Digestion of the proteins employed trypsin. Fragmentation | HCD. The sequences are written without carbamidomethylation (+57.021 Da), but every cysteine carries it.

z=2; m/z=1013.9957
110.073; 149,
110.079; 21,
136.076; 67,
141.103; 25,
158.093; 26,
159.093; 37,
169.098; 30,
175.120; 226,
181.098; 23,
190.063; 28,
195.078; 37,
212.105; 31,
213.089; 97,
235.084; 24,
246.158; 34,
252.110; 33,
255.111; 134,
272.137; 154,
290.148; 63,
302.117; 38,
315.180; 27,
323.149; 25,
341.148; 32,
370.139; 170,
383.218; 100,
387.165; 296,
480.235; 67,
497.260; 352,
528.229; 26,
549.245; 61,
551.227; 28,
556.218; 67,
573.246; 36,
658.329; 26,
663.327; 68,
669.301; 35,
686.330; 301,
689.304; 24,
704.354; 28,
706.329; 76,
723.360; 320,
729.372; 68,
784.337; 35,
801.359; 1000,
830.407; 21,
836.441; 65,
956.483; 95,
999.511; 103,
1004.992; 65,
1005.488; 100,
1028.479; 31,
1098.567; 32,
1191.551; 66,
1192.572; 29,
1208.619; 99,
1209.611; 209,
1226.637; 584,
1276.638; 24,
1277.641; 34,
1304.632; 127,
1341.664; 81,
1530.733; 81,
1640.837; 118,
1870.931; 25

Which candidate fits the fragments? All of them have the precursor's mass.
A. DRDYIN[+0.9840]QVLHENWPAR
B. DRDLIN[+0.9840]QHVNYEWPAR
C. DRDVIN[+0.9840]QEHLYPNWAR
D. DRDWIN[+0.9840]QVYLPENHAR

Option D. Counting the matched b and y ions gives 6 for A, 7 for B, 6 for C and 21 for D.

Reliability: 99%
Ions assigned: 801.359 b6, 1226.637 y10, 497.260 y4, 723.360 y6, 686.330 b5, 387.165 b3, 175.120 y1, 1209.611 y10-NH3, 370.139 b3-NH3, 272.137 b2, 110.073 immonium H, 255.111 b2-NH3, 1304.632 b10, 1640.837 y13, 999.511 y8, 383.218 y3, 1005.488 p-NH3^2, 1208.619 y10-H2O, 956.483 y15^2, 1530.733 b12, 1341.664 y11, 706.329 y6-NH3, 136.076 immonium Y, 556.218 b4-NH3, 480.235 y4-NH3, 1191.551 b9, 1004.992 p-H2O^2, 836.441 y7, 549.245 PENHA internal, 302.117 DW internal, 159.093 immonium W, 573.246 b4, 669.301 b5-NH3, 784.337 b6-NH3, 1277.641 a10 iso1, 246.158 y2, 252.110 NH internal, 341.148 PEN internal, 1098.567 y9, 1028.479 b8, 158.093 y1-NH3, 323.149 NHA internal, 1276.638 a10